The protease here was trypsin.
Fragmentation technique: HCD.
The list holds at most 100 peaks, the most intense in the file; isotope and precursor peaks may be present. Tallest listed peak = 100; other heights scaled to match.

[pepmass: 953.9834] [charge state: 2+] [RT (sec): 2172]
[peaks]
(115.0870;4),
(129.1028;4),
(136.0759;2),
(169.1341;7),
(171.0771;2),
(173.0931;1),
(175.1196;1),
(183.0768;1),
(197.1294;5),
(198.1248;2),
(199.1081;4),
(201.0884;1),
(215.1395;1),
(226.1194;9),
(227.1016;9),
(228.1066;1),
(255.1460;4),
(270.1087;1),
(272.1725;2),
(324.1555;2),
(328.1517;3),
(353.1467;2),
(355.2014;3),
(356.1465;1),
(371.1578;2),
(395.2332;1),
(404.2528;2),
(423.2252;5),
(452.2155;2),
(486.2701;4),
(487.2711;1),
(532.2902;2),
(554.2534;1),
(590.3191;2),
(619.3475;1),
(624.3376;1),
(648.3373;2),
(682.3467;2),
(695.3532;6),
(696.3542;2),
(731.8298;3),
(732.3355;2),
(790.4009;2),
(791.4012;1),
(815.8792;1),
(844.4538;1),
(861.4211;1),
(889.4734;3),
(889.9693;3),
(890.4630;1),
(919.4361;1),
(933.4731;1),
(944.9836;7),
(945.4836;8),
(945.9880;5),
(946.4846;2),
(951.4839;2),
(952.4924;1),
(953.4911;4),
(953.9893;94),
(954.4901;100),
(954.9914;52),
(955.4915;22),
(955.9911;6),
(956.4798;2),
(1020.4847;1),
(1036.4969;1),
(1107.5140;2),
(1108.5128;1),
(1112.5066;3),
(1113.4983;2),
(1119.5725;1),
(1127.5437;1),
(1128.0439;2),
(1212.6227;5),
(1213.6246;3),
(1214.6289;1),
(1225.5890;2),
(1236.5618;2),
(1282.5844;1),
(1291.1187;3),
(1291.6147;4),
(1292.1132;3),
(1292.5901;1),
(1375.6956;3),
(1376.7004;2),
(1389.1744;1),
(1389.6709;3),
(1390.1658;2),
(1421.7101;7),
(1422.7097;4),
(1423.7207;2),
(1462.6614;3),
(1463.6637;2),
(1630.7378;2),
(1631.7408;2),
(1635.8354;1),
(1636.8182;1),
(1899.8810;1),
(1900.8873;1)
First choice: ELSRPVLGGSSEYPYPR
Reliability: 99%
Calculated mass: 1905.9585 Da
Matched intensity: 69%
Bond coverage: 8 of 16
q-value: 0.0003
Residues the ladder does not order: L2-R4, P5-V6, G8-E12, P14-Y15
Annotation:
m/z 175.12: y(1)
m/z 272.17: y(2)
m/z 532.29: y(4)
m/z 695.35: y(5)
m/z 1112.51: y(10)
m/z 1225.59: y(11)
m/z 1421.71: y(13)
m/z 889.47: y(16)^2+
m/z 486.27: b(4)
m/z 1212.62: b(12)
m/z 1375.70: b(13)
m/z 255.15: y(2)-NH3
m/z 215.14: a(2)
m/z 944.98: precursor-H2O^2+
m/z 953.99: precursor^2+
m/z 136.08: imm. Y
m/z 487.27: b(4) isotope
m/z 696.35: y(5) isotope
m/z 889.97: y(16)^2+ isotope
m/z 890.46: y(16)^2+ 2nd isotope
m/z 945.48: precursor-H2O^2+ isotope
m/z 945.99: precursor-H2O^2+ 2nd isotope
m/z 946.48: precursor-H2O^2+ 3rd isotope
m/z 954.49: precursor^2+ isotope
m/z 954.99: precursor^2+ 2nd isotope
m/z 955.49: precursor^2+ 3rd isotope
m/z 1213.62: b(12) isotope
m/z 1214.63: b(12) 2nd isotope
m/z 1376.70: b(13) isotope
m/z 1422.71: y(13) isotope
m/z 1423.72: y(13) 2nd isotope